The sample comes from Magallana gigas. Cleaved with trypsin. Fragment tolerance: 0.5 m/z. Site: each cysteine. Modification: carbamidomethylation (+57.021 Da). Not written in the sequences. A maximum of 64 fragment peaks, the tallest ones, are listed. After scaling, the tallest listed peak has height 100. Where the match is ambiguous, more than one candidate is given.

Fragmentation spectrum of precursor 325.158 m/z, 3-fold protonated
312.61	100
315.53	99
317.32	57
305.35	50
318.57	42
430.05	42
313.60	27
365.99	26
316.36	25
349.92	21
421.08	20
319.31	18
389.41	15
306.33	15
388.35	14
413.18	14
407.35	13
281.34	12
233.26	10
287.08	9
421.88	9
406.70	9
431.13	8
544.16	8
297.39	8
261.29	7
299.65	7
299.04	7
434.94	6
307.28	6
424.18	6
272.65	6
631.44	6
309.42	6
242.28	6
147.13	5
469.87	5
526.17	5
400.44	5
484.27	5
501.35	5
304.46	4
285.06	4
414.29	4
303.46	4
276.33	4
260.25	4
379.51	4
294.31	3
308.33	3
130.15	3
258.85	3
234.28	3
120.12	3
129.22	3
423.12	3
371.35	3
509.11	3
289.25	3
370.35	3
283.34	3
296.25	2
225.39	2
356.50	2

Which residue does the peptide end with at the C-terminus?
Lysine, written K.

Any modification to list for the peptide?
None to report.

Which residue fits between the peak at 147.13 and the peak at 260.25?
Gap: 113.12 | Match: leucine or isoleucine (L/I) | Residue mass: 113.08

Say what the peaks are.
  147.13 y1 +K
  260.25 y2 +I
  317.32 y3 +G
  281.34 y5^2+ +ML
  349.92 y6^2+ +H
  430.05 y7^2+ +C
  287.08 y7^3+
  413.18 b3 +DCH
  544.16 b4 +M
  319.31 parent-H2O^3+

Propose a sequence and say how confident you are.
DCHMLGIK, probability 0.99

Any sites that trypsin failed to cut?
Missed sites: 0.